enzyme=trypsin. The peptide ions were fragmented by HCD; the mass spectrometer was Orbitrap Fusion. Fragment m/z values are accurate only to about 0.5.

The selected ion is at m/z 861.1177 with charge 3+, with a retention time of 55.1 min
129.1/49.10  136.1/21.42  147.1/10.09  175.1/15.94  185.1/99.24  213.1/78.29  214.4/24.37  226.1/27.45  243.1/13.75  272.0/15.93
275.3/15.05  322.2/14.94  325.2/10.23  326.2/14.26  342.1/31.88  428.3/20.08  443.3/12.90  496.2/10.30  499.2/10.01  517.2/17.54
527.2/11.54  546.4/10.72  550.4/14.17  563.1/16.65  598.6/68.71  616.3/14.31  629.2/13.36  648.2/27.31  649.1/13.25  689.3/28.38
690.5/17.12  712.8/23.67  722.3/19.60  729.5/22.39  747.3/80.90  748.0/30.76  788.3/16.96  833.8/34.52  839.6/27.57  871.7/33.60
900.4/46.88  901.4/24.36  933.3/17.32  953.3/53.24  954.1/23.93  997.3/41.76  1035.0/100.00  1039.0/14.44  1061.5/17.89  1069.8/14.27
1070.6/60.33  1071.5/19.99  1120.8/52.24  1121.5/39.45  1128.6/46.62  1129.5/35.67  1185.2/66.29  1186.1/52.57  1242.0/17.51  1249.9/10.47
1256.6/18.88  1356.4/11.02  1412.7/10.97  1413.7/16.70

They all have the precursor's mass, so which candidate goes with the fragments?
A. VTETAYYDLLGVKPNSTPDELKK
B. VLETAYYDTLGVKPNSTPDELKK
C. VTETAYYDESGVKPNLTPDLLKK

Pick B, VLETAYYDTLGVKPNSTPDELKK.

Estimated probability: 99%
Peaks accounted for: 129.1 -> y1-18, 136.1 -> immonium Y, 147.1 -> y1, 185.1 -> a2, 213.1 -> b2, 275.3 -> y2, 342.1 -> b3, 443.3 -> b4, 496.2 -> b5-18, 517.2 -> y4, 629.2 -> y11^2, 729.5 -> y6, 871.7 -> y16^2, 953.3 -> y17^2, 1120.8 -> y20^2, 1128.6 -> y10, 1129.5 -> y10 13C, 1185.2 -> y21^2, 1242.0 -> y22^2, 1256.6 -> y11, 1412.7 -> y13